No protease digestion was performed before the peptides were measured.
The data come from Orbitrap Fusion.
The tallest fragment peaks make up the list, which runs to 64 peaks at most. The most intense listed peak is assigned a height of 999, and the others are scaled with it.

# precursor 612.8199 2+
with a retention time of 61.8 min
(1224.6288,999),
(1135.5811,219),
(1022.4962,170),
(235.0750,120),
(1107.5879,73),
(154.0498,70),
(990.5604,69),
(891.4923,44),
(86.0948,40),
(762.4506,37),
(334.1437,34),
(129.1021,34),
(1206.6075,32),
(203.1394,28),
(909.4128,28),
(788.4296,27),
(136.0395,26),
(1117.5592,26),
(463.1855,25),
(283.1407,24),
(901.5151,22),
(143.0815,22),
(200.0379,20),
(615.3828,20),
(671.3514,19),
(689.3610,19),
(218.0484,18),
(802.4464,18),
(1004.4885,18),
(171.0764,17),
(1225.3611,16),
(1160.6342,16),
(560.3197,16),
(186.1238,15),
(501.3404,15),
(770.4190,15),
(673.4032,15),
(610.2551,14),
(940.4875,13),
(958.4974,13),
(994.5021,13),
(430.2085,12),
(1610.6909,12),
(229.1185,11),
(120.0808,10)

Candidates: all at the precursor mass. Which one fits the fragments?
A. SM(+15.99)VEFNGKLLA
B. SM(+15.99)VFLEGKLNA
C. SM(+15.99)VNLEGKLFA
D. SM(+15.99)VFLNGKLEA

A
Match counts for b and y ions: 13 for A, 5 for B, 5 for C and 5 for D.

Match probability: 0.99
Identified fragments:
1224.6288,precursor
1135.5811,b10
1022.4962,b9
235.0750,b2
1107.5879,a10
990.5604,y9
891.4923,y8
86.0948,imm L/I
762.4506,y7
334.1437,b3
203.1394,y2
909.4128,b8
463.1855,b4
615.3828,y6
1004.4885,b9-H2O
171.0764,b2-CH4SO
501.3404,y5
610.2551,b5
958.4974,b9-CH4SO
994.5021,a9
120.0808,imm F